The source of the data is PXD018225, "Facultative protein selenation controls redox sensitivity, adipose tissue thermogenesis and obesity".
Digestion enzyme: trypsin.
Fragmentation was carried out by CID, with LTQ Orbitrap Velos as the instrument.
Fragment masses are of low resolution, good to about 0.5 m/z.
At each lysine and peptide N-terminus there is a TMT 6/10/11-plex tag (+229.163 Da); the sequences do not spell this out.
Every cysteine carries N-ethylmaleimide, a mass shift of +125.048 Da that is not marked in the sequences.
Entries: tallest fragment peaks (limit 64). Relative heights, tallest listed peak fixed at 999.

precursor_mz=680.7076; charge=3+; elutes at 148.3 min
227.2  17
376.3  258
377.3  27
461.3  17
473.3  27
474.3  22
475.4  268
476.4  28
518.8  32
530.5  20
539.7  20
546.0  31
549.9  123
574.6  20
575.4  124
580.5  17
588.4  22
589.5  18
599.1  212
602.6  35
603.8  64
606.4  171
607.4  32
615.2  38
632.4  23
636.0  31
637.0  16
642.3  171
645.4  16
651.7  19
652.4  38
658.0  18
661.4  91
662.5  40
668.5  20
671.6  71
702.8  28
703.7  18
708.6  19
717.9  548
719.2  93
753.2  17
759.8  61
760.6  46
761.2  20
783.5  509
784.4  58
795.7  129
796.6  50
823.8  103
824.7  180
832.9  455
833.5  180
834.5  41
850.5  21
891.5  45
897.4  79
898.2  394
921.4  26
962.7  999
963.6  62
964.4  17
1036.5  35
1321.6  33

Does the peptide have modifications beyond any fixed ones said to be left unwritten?
No, nothing to report.

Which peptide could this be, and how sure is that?
TAMSVMADLGDLMVK, 99%

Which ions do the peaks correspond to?
y1 376.3, y2 475.4, y3 606.4, y6 891.5, b5 719.2, b6 850.5, b7 921.4, b8 1036.5, b8^2 518.8, b9^2 575.4, b10^2 603.8, b12^2 717.9, b13^2 783.5, b14^2 832.9, y3-H2O 588.4, b14-H2O^2 823.8, b11^2 or y10^2 661.4, y1 isotope 377.3, y2 isotope 476.4, y3 isotope 607.4

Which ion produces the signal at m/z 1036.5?
m/z: 1036.5 | Ion: b8 | Description: the first 8 residues (TAMSVMAD), charge 1+

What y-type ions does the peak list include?
y1, y2, y3 and y6.